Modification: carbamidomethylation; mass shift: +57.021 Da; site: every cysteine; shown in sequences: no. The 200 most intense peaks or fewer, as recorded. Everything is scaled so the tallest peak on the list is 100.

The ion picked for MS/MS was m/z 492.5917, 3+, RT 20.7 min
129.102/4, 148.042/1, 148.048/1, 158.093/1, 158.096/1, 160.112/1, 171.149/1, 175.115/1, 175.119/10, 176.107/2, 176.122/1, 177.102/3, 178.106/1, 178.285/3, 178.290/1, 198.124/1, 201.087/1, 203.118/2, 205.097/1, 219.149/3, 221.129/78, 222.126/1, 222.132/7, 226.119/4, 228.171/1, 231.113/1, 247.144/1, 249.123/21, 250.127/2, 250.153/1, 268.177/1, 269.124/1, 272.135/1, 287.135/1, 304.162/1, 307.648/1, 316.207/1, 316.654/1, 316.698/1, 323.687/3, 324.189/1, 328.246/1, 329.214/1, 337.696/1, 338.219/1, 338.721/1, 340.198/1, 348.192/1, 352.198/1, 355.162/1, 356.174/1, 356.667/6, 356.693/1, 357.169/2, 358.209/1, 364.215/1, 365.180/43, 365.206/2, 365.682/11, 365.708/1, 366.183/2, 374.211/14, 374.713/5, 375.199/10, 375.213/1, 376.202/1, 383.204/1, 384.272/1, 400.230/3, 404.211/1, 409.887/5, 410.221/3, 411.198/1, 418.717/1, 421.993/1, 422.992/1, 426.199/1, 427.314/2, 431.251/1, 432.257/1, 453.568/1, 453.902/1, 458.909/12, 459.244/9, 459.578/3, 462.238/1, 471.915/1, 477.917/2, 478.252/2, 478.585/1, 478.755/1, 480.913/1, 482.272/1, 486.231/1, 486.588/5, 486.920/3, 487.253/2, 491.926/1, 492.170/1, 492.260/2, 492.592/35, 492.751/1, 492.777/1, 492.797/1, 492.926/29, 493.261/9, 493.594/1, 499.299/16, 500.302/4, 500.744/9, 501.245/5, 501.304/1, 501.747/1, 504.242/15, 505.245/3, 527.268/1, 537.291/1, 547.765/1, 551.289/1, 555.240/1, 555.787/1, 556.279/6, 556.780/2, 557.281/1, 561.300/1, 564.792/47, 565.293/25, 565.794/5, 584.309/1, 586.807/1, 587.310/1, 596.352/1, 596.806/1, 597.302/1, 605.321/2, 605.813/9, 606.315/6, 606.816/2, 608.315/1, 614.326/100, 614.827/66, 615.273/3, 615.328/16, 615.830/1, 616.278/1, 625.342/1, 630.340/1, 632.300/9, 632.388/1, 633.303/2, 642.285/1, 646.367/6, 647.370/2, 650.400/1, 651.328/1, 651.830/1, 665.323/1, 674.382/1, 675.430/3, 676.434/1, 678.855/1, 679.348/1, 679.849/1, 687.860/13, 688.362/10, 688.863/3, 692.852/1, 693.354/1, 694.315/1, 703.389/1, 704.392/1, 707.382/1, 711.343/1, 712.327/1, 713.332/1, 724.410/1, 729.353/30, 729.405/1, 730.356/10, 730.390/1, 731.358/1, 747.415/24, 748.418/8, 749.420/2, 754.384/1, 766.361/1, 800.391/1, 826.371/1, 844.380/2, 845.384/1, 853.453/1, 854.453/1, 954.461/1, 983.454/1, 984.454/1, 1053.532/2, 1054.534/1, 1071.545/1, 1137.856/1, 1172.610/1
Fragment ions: y1 +R 175.12, y2 +E 304.16, y3 +A 375.20, y4 +E 504.24, y5 +Q 632.30, y5++ 316.65, y6 +P 729.35, y6++ 365.18, y7 +D 844.38, y8++ +R 500.74, y9++ +K 564.79, y10++ +V 614.33, y10+++ 409.89, y11++ +F 687.86, y11+++ 458.91, b2 +TF 249.12, b3 +V 348.19, b5 +KR 632.39, b5++ 316.70, b6 +D 747.42, b6++ 374.21, b9++ +PQE 551.29, b10 +A 1172.61, b10++ 586.81, b11++ +E 651.33, y1-NH3 158.09, y2-NH3 287.14, y4-H2O 486.23, y5-NH3 615.27, y5-H2O++ 307.65, y6-H2O 711.34, y6-NH3 712.33, y6-H2O++ 356.17, y6-NH3++ 356.67, y7-H2O 826.37, y8-NH3 983.45, y9-H2O++ 555.79, y9-NH3++ 556.28, y10-H2O++ 605.32, y10-NH3++ 605.81, y11-H2O++ 678.86, y11-NH3++ 679.35, b2-H2O 231.11, b6-H2O 729.41, b6-NH3 730.39, b6-H2O++ 365.21, b8-NH3++ 478.25, a2 221.13, prec-H2O+++ 486.59, prec+++ 492.59, int. PQ-CO 198.12, int. EA 201.09, int. FV-CO 219.15, int. PQ 226.12, int. VK 228.17, int. FV 247.14, int. RD 272.14, int. PQE 355.16, int. VKR 384.27, int. KRD 400.23, int. PQEA 426.20, int. VKRD 499.30, int. PQEAE 555.24, y1 M+1 176.12, a2 M+1 222.13, b2 M+1 250.13, y6-NH3++ M+1 357.17, y6++ M+1 365.68, b6-H2O++ M+1 365.71, y6++ M+2 366.18, b6++ M+1 374.71, b6++ M+2 375.21, y3 M+1 376.20, y10+++ M+1 410.22, y11+++ M+1 459.24, y11+++ M+2 459.58, b8-NH3++ M+1 478.76, prec-H2O+++ M+1 486.92, prec-H2O+++ M+2 487.25, int. VKRD M+1 500.30, y8++ M+1 501.25, int. VKRD M+2 501.30, y8++ M+2 501.75, y4 M+1 505.25, y9-NH3++ M+1 556.78, y9-NH3++ M+2 557.28, y9++ M+1 565.29, y9++ M+2 565.79, b10++ M+1 587.31, y10-NH3++ M+1 606.32, y10-NH3++ M+2 606.82, y10++ M+1 614.83, y10++ M+2 615.33, y10++ M+3 615.83, y5-NH3 M+1 616.28, y5 M+1 633.30, b11++ M+1 651.83, y11-NH3++ M+1 679.85, y11++ M+1 688.36, y11++ M+2 688.86, y6-NH3 M+1 713.33, y6 M+1 730.36, y6 M+2 731.36, b6 M+1 748.42, b6 M+2 749.42, y7 M+1 845.38, y8-NH3 M+1 984.45
ID: TFVKRDPQEAER
Probability correct: 0.99
Modifications: none
Calculated monoisotopic mass: 1474.7528 Da
Error: +0.3 ppm
Intensity explained: 86%
Cleavages seen: 11 of 11
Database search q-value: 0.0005
Protein match: Translation initiation factor IF-2 (infB, P0A706)
Location: 90-101
Taxon: Escherichia coli
Precursor neutral mass: 1474.753 Da

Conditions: Biological source: Escherichia coli. Recorded for this sample: run type: fraction series; strain: K12; material: affinity pull-down eluate from cell lysate; genotype: SPA-tagged rpoB; treatment: anti-FLAG pull-down, bait RpoB; extract: sulfo-SDA crosslinked tryptic peptides, peptide size exclusion fraction; fraction: SEC fraction 11. Cleaved with trypsin. Instrument: Orbitrap Fusion Lumos.